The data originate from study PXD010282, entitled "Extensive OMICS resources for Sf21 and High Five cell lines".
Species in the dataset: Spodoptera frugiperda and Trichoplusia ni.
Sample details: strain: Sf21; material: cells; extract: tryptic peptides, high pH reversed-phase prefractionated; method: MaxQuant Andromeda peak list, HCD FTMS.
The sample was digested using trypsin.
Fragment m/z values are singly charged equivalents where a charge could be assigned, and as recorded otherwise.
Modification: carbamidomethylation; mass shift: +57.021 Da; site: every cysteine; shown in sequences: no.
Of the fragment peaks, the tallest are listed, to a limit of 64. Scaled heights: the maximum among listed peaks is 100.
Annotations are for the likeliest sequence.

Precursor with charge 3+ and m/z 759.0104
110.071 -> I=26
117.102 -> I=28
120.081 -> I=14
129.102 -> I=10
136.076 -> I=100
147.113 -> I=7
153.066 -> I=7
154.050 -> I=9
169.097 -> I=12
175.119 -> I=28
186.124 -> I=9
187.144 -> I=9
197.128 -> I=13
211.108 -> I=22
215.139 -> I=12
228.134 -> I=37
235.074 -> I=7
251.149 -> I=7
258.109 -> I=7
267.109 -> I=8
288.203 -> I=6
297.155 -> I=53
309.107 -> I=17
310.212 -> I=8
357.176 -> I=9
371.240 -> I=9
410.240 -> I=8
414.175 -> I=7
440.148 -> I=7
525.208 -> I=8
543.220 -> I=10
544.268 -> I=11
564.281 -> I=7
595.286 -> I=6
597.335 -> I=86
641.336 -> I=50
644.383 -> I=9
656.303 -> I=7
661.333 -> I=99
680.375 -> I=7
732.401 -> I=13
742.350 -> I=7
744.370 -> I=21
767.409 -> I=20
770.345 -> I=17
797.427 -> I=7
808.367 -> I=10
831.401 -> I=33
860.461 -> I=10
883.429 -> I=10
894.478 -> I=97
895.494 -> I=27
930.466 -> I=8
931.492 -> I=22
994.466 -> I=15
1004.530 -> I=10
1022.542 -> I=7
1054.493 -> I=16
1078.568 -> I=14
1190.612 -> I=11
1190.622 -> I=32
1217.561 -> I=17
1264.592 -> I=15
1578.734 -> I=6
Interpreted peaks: 110.071: imm H, 120.081: imm F, 136.076: imm Y, 175.119: y1+, 211.108: b2-NH3+, 228.134: b2+, 288.203: y2+, 357.176: b3+, 371.240: y3-CH4SO+, 414.175: int. FEH, 543.220: int. EFEH, 564.281: y4+, 597.335: y5-CH4SO+, 661.333: y5+, 742.350: a6+, 744.370: y6-CH4SO+, 770.345: b6+, 808.367: y6+, 831.401: y7-CH4SO+, 883.429: b7+, 994.466: y8-CH4SO+, 1054.493: b9+, 1217.561: b10+, 1578.734: y13-CH4SO+
Top candidate: VQEFEHINGYYSM[+15.9949]PEM[+15.9949]IR - 0.99
Monoisotopic mass: 2274.0085 Da
Intensity explained: 49%
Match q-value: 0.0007